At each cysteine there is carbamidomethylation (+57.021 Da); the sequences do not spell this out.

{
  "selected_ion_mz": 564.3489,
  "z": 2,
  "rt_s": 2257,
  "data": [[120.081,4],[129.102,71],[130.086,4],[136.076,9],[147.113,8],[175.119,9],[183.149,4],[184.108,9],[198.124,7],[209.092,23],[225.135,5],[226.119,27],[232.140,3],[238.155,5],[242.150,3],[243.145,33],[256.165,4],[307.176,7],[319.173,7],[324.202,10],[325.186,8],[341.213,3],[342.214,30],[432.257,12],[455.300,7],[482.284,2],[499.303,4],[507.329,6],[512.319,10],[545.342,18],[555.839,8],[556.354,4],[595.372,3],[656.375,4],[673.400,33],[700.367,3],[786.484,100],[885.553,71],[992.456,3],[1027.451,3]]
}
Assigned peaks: y1 +R (175.12) | y2 +G (232.14) | y3 +S (319.17) | y4 +I (432.26) | y5 +I (545.34) | y6 +Q (673.40) | y7 +L (786.48) | y8 +V (885.55) | y9++ +K (507.33) | b2 +NK (243.15) | b3 +V (342.21) | b4 +L (455.30) | y6-NH3 (656.38) | b2-H2O (225.14) | b2-NH3 (226.12) | b3-H2O (324.20) | b3-NH3 (325.19) | parent-NH3++ (555.84) | internal-LQ (242.15)
Leading candidate: NKVLQIISGR
Estimated probability: 0.99
Mods: none | Molecular formula: C49H90N16O14 | Error: +0.9 ppm | Share of listed intensity explained: 68%

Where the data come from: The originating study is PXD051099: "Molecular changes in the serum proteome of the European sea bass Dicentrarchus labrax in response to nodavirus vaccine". Species sampled: Dicentrarchus labrax. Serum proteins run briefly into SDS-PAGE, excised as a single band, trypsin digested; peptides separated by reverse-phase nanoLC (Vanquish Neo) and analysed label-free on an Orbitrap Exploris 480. Conditions of this sample: material: blood serum. Cleavage enzyme: trypsin. Source instrument: Orbitrap Exploris 480.